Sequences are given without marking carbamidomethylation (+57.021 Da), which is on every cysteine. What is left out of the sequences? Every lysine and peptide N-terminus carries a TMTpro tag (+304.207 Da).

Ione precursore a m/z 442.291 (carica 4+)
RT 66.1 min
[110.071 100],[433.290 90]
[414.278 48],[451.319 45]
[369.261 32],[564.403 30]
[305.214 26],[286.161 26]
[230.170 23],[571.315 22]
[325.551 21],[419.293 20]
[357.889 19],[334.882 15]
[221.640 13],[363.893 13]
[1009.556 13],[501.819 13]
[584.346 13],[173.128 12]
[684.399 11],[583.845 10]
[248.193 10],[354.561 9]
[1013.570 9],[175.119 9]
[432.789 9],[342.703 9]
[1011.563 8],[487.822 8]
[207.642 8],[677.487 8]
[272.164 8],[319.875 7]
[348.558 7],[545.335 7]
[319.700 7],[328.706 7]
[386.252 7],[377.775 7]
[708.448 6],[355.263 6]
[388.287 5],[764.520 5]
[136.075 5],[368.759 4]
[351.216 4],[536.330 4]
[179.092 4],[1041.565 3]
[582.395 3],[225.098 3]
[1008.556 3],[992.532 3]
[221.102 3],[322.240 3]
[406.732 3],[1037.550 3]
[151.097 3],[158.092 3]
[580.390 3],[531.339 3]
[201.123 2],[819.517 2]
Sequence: KQHSLLK
Confidence in the match: high
Matched intensity: 48%
Backbone bonds with an ion: 6 of 6
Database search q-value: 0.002
Organism: Homo sapiens
Precursor neutral mass: 1765.135 Da
Assigned peaks: 110.071 = immonium H | 433.290 = b2++ | 451.319 = y1 | 369.261 = b1++ | 564.403 = y2 | 305.214 = tag ion | 334.882 = b3+++ | 363.893 = b4+++ | 501.819 = b3++ | 173.128 = internal SL-CO | 677.487 = y3 | 545.335 = b4++ | 764.520 = y4 | 536.330 = b4-H2O++ | 225.098 = internal HS | 201.123 = internal SL

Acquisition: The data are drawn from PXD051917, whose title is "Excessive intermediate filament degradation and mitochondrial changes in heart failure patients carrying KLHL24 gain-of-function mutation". The material is from Homo sapiens. The peptides result from digestion with trypsin. How were the spectra acquired? On Orbitrap Exploris 480, using HCD.